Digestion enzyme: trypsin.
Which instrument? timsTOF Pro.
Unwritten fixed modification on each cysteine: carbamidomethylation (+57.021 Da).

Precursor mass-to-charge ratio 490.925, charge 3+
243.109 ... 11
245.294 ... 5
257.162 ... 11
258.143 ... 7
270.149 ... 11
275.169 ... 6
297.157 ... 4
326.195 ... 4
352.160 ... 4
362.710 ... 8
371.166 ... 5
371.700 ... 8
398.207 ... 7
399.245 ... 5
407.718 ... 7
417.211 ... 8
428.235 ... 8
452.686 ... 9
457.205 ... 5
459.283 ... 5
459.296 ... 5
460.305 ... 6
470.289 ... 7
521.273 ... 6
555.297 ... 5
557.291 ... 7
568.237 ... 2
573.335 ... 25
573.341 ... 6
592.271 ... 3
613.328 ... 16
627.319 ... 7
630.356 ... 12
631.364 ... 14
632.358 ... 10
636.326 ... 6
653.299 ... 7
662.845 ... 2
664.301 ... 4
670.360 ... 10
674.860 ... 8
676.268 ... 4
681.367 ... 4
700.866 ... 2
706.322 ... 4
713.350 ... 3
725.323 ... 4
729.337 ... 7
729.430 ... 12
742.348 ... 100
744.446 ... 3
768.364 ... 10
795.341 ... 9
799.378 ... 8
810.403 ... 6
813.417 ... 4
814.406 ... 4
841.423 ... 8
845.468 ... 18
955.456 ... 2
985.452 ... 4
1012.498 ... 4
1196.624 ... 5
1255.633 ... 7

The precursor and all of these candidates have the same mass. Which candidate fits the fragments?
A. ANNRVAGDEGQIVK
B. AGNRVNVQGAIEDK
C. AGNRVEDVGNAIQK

Which one? C, AGNRVEDVGNAIQK.

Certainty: very high
Annotation: b7 = 742.35, y5 = 573.34, y6-NH3 = 613.33, y6 = 630.36, y7 = 729.43, y2-H2O = 257.16, b3 = 243.11, b8 = 841.42, b6 = 627.32, y2-NH3 = 258.14, y2 = 275.17, b12 = 1196.62, y4 = 459.30, b7-NH3 = 725.32, b10 = 1012.50, b13(2+) = 662.85